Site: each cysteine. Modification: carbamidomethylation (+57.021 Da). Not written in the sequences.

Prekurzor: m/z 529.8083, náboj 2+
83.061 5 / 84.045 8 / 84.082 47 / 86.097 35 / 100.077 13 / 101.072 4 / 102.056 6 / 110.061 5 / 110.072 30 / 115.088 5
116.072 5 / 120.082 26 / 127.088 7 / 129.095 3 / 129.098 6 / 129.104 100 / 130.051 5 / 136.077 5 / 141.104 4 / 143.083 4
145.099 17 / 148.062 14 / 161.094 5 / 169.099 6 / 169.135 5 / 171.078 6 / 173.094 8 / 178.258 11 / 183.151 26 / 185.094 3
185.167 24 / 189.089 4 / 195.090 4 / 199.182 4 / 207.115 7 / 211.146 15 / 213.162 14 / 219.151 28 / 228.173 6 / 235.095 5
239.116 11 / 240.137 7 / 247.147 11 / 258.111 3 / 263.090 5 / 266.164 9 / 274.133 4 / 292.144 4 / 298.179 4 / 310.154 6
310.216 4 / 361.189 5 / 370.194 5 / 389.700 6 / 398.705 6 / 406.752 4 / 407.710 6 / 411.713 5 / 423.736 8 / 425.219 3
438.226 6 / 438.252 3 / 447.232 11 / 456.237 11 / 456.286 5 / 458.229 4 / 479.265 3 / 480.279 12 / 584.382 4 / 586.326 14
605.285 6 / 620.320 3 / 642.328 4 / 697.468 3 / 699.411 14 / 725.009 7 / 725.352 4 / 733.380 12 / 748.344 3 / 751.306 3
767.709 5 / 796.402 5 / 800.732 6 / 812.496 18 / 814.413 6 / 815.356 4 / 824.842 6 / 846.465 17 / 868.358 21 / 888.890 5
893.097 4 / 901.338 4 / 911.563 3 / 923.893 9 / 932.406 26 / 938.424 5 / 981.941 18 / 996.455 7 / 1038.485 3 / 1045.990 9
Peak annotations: 84.045: Imm-E-H2O; 84.082: Imm-K-NH3; 86.097: Imm-L/I; 102.056: Imm-E; 130.051: y1-H2O; 148.062: y1; 185.167: a2; 213.162: b2; 263.090: y2; 423.736: y7++; 456.286: b8++; 480.279: y8++; 605.285: y5; 697.468: b6; 733.380: y6; 846.465: y7; 911.563: b8
Suggested sequence: VLIKKDVDE (secure, 98%)
Molecular formula: C47H83N11O16
Calculated monoisotopic mass: 1057.6019 Da
Backbone bonds with an ion: 7 of 8
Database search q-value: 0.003
Precursor neutral mass: 1057.602 Da

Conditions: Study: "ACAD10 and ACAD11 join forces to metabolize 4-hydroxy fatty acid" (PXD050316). The sample comes from Homo sapiens. The proteins were cleaved with Glu-C. Tandem mass spectra were obtained on Orbitrap Fusion Lumos by means of HCD fragmentation.